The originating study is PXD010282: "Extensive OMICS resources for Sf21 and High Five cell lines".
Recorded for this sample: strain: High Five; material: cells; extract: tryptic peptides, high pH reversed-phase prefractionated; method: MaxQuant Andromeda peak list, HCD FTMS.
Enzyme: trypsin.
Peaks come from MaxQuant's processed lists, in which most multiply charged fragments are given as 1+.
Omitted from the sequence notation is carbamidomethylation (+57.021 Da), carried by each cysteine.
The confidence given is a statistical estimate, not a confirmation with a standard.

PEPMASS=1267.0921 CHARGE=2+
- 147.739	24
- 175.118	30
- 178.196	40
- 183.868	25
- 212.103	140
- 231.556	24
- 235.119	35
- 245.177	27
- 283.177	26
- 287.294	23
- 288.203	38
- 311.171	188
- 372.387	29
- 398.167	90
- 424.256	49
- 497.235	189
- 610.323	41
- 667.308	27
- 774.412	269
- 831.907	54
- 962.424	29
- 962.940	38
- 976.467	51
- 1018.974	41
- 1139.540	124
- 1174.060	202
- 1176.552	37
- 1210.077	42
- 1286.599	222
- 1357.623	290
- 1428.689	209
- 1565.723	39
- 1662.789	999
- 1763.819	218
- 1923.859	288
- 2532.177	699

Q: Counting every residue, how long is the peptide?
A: 23 residues in total.

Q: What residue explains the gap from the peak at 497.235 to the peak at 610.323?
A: The residue mass of leucine or isoleucine (L/I) is 113.084, which matches the gap of 113.088.

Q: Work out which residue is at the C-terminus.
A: R = arginine.

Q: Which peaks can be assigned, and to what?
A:
y1 +R	175.118
y2 +L	288.203
y7	774.412
y9 +SD	976.467
y10 +Y	1139.540
y11 +F	1286.599
y12 +A	1357.623
y13 +A	1428.689
y14 +H	1565.723
y15 +P	1662.789
y15²⁺	831.907
y16 +T	1763.819
y17 +C	1923.859
y17²⁺	962.424
y18²⁺ +L	1018.974
y21²⁺ +PNV	1174.060
b4	398.167
b5 +V	497.235
b6 +L	610.323
b11	1176.552
int PN	212.103
int PH	235.119
int PNV	311.171
int PNVL	424.256

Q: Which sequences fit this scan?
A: DAPNVLCTPHAAFYSDASAQELR
Confidence in the match: 99%
Other possibilities: -

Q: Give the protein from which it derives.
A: C-terminal-binding protein isoform X1 (LOC118270708, A0A2H1W7H4, Spodoptera frugiperda), residues 307 to 329; it is shared, with other genes numbering 1.

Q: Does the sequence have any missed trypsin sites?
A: No.